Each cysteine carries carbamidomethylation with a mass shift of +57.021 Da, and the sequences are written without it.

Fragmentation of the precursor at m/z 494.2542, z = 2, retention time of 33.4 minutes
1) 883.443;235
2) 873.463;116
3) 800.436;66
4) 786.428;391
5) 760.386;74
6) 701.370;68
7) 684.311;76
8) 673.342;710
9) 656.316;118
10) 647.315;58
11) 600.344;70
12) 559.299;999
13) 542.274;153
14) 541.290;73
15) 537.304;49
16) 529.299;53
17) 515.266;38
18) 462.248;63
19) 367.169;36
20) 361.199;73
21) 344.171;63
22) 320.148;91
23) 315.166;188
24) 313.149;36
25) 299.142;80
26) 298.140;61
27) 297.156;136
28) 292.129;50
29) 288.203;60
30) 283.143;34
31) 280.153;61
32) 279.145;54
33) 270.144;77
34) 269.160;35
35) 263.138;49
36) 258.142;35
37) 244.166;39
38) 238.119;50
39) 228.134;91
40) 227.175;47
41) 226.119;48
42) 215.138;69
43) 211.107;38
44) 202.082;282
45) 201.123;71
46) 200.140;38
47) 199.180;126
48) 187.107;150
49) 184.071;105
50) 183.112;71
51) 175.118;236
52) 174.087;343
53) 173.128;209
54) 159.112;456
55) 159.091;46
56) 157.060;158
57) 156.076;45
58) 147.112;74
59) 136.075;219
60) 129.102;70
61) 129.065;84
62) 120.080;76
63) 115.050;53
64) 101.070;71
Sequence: NSLNPTWR
How sure: high, 99%
Mass error: +0.5 ppm
Intensity explained: 59%
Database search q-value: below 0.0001
Protein match: UV radiation resistance-associated gene protein (UVRAG, Q9P2Y5)
Location: 88-95
Measured neutral mass: 986.494 Da
Residues whose order the peaks leave open: none
Peaks accounted for: 159.091 (imm(W)), 173.128 (internal SL-CO), 174.087 (a2), 175.118 (y1), 183.112 (internal SL-H2O), 184.071 (b2-H2O), 200.140 (internal LN-CO), 201.123 (internal SL), 202.082 (b2), 228.134 (internal LN), 280.153 (y4++), 297.156 (b3-H2O), 298.140 (b3-NH3), 313.149 (internal NPT), 315.166 (b3), 344.171 (y2-NH3), 361.199 (y2), 462.248 (y3), 541.290 (y4-H2O), 542.274 (y4-NH3), 559.299 (y4), 656.316 (y5-NH3), 673.342 (y5), 786.428 (y6), 873.463 (y7)

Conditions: The sample was obtained from Homo sapiens. Conditions of this sample: strain: OSU-CLL; material: cells; treatment: alkyne-tagged analog 19; time: 2 h; extract: click-chemistry biotin azide streptavidin pull-down, tryptic digest. enzyme=trypsin. These are HCD spectra acquired on Orbitrap Fusion Lumos.